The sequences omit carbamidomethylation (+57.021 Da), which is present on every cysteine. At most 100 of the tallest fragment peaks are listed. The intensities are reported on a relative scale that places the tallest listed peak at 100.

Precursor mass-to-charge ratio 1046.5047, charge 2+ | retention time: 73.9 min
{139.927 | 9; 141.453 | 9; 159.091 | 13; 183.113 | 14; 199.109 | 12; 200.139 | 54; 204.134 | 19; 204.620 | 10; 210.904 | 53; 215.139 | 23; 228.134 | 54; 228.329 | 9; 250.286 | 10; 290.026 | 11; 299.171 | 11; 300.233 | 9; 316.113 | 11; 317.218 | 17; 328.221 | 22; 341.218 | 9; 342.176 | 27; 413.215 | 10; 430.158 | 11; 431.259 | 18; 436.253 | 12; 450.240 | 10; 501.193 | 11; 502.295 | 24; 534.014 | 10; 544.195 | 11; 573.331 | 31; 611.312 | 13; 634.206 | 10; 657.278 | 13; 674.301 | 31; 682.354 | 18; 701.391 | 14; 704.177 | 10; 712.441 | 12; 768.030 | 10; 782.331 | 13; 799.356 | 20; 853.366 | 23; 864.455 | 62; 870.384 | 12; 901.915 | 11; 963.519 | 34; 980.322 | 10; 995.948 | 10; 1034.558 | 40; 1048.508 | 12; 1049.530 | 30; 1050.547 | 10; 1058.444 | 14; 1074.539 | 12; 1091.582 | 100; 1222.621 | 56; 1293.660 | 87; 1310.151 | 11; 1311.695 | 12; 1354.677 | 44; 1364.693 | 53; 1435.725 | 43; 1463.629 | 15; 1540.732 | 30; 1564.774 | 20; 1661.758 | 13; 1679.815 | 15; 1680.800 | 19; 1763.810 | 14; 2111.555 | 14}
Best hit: NINADEAAAMGAVYQAANLGK
Confidence in the match: strong, 90%
Chemical formula: C88H142N26O31S
Backbone bonds with an ion: 18 of 20
Peaks accounted for: 204.13 (y2) | 317.22 (y3) | 431.26 (y4) | 502.30 (y5) | 573.33 (y6) | 701.39 (y7) | 864.46 (y8) | 963.52 (y9) | 1034.56 (y10) | 1091.58 (y11) | 1222.62 (y12) | 1293.66 (y13) | 1364.69 (y14) | 1435.73 (y15) | 1564.77 (y16) | 1679.82 (y17) | 228.13 (b2) | 342.18 (b3) | 413.22 (b4) | 657.28 (b6) | 799.36 (b8) | 870.38 (b9) | 1058.44 (b11) | 1661.76 (b17) | 782.33 (b8-NH3) | 853.37 (b9-NH3) | 200.14 (a2) | 299.17 (int INA) | 316.11 (int ADE) | 430.16 (int NADE)

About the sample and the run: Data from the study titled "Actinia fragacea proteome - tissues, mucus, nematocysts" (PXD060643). The sample was obtained from Actinia fragacea. Conditions of this sample: material: nematocysts; extract: SDT buffer protein extract, trypsin digest. Proteins were subjected to digestion with trypsin. Mass spectrometer used: Q Exactive HF.